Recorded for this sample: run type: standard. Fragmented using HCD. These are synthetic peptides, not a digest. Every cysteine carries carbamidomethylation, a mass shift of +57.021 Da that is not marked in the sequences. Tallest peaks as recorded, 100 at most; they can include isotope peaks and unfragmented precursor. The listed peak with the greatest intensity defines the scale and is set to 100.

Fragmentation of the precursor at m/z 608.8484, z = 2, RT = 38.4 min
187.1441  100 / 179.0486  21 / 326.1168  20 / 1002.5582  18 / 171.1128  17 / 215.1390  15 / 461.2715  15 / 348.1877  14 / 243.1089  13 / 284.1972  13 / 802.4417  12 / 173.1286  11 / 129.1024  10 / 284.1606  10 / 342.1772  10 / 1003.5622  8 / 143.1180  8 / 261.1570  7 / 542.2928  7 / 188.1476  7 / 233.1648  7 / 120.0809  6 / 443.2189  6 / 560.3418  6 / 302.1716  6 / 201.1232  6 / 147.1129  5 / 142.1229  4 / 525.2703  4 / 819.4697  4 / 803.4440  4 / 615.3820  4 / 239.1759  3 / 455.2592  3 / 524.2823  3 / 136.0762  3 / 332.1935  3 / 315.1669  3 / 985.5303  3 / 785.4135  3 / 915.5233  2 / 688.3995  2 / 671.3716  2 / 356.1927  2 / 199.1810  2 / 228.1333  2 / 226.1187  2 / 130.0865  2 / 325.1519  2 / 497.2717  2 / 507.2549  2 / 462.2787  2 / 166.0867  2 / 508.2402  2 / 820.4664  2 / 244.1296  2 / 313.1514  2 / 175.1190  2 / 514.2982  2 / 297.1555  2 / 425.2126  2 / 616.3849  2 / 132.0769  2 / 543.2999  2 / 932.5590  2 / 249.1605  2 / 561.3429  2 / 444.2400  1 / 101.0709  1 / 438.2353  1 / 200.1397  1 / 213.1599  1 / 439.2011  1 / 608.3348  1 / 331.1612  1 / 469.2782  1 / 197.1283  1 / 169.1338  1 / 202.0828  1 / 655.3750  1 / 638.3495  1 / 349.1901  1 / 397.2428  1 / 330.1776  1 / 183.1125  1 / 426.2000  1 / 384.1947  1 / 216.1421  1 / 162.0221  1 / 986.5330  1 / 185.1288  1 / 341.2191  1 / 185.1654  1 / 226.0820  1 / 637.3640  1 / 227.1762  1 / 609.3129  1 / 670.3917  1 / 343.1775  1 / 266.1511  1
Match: TISINQVLSNK - very strong, 99%
Mods: none; Elemental formula: C52H93N15O18; Theoretical neutral mass: 1215.6823 Da; Order not shown by the fragments: T1-I2
Peaks accounted for:
147.1129 y1
261.1570 y2
348.1877 y3
461.2715 y4
560.3418 y5
688.3995 y6
802.4417 y7
915.5233 y8
1002.5582 y9
215.1390 b2
302.1716 b3
129.1024 y1-H2O
130.0865 y1-NH3
244.1296 y2-NH3
330.1776 y3-H2O
331.1612 y3-NH3
670.3917 y6-H2O
671.3716 y6-NH3
785.4135 y7-NH3
985.5303 y9-NH3
197.1283 b2-H2O
284.1606 b3-H2O
397.2428 b4-H2O
187.1441 a2
173.1286 int(IS-CO)
183.1125 int(IS-H2O)
185.1654 int(VL-CO)
200.1397 int(IN-CO)
201.1232 int(IS)
202.0828 int(SN)
213.1599 int(VL)
228.1333 int(IN)
243.1089 int(NQ)
297.1555 int(SIN-H2O)
315.1669 int(SIN)
341.2191 int(QVL)
342.1772 int(NQV)
356.1927 int(INQ)
455.2592 int(INQV)
101.0709 imm. Q
188.1476 a2 iso1
216.1421 b2 iso1
343.1775 int(NQV) iso1
349.1901 y3 iso1
462.2787 y4 iso1
561.3429 y5 iso1
803.4440 y7 iso1
986.5330 y9-NH3 iso1
1003.5622 y9 iso1